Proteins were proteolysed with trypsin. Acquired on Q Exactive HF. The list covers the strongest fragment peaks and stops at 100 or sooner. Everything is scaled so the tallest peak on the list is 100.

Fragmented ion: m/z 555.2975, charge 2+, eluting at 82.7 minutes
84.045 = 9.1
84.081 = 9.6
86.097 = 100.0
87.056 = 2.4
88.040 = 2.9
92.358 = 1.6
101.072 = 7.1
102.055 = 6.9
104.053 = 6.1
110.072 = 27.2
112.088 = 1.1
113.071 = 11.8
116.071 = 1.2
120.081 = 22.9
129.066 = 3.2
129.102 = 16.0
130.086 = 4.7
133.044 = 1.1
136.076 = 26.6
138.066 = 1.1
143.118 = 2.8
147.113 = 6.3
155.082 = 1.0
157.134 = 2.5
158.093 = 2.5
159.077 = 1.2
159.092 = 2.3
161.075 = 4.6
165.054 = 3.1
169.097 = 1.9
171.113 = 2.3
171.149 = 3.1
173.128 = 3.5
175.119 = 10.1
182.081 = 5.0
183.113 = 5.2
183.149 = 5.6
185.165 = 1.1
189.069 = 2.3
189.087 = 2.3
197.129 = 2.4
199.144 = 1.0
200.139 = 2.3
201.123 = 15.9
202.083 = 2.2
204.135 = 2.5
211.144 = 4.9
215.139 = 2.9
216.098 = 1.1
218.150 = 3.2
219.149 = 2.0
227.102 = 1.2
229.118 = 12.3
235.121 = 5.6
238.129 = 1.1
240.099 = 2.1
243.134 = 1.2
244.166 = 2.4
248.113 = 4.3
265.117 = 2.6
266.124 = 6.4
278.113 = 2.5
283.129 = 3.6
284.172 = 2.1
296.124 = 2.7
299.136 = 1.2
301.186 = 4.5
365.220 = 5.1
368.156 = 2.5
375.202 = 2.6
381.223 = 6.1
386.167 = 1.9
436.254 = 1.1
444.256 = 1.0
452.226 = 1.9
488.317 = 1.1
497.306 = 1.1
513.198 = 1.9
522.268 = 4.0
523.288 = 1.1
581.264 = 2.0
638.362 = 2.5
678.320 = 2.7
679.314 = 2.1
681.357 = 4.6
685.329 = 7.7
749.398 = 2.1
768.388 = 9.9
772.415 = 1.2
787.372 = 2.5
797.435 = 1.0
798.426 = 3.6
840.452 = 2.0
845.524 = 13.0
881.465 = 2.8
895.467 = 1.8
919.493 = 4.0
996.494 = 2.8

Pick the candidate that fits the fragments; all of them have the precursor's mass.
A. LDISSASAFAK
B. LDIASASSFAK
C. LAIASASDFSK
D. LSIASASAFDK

Choice A, LDISSASAFAK. The counts of b and y ions that match are 10 for A, 7 for B, 2 for C and 3 for D.

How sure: confident, 99%
Interpreted peaks:
84.081	imm K-NH3
86.097	imm L/I
88.040	imm D
120.081	imm F
129.102	y1-H2O
130.086	y1-NH3
147.113	y1
200.139	y2-H2O
201.123	a2
218.150	y2
229.118	b2
365.220	y3
436.254	y4
523.288	y5
681.357	y7
768.388	y8
881.465	y9
996.494	y10